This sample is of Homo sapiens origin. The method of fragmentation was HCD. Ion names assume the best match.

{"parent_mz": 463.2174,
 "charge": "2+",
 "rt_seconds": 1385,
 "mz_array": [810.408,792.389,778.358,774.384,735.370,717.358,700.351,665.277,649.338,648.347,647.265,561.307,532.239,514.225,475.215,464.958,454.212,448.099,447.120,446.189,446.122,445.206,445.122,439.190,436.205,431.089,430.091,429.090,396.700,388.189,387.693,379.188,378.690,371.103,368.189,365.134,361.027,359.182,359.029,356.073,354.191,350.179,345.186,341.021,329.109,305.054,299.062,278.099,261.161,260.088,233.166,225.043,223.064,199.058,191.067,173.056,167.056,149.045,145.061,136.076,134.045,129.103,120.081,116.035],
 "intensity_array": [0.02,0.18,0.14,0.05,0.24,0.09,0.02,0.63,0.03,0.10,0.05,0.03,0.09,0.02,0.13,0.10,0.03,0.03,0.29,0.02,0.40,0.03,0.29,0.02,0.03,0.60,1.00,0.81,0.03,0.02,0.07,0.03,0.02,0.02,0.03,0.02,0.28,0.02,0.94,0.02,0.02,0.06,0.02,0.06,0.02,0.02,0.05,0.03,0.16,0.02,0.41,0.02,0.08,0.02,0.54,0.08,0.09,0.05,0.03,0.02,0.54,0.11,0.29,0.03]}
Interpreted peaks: 134.045 (y1), 191.067 (y2), 278.099 (y3), 365.134 (y4), 665.277 (y7), 778.358 (y8), 261.161 (b2), 561.307 (b5), 735.370 (b7), 368.189 (b7²⁺), 792.389 (b8), 396.700 (b8²⁺), 116.035 (y1-H2O), 173.056 (y2-H2O), 260.088 (y3-H2O), 647.265 (y7-H2O), 717.358 (b7-H2O), 359.182 (b7-H2O²⁺), 774.384 (b8-H2O), 387.693 (b8-H2O²⁺), 388.189 (b8-NH3²⁺), 233.166 (a2), 454.212 (precursor-H2O²⁺), 120.081 (Imm-F)
Possible identities:
1. FLKGDSSGD, probability 0.99
Molecular formula: C39H60N10O16; Calculated monoisotopic mass: 924.4189 Da; Error: +1.5 ppm; Explained intensity: 38%; Measured neutral mass: 924.420 Da; Residues whose order the peaks leave open: K3-D5